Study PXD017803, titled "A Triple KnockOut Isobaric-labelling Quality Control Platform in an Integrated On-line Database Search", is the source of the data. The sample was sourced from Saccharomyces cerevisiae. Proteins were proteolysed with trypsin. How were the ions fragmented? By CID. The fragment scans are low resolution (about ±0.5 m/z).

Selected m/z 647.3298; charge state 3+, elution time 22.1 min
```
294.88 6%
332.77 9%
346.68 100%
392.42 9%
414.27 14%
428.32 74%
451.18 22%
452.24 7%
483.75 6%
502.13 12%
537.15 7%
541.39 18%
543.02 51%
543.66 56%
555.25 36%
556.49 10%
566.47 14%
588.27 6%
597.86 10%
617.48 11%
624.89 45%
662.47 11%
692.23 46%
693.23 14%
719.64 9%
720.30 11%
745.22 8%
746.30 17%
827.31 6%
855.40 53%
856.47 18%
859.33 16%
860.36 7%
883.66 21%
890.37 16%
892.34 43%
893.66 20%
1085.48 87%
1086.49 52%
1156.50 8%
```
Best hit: [iTRAQ8plex]-SYHYPEIEDLVDR
Confidence: very strong, 99%
PTMs: an iTRAQ 8-plex tag on the N-terminus | Precursor error: +2.3 ppm | Bonds covered: 8 of 12 | Neutral mass: 1938.968 Da | Specificity: one end was not made by the enzyme | Order not fixed by the main ion series: S1-Y2, P5-E6, L10-D12
Assignments:
ion	m/z
b3^2	346.68
b4^2	428.32
y4	502.13
b2-18	537.15
b6^2	541.39
y9^2	543.66
b2	555.25
b7^2	597.86
y10^2	624.89
b8^2	662.47
b3	692.23
b9^2	720.30
y6	746.30
a4	827.31
b4	855.40
b4 M+1	856.47
y7	859.33
y7 M+1	860.36
b12^2	883.66
y9	1085.48
y9 M+1	1086.49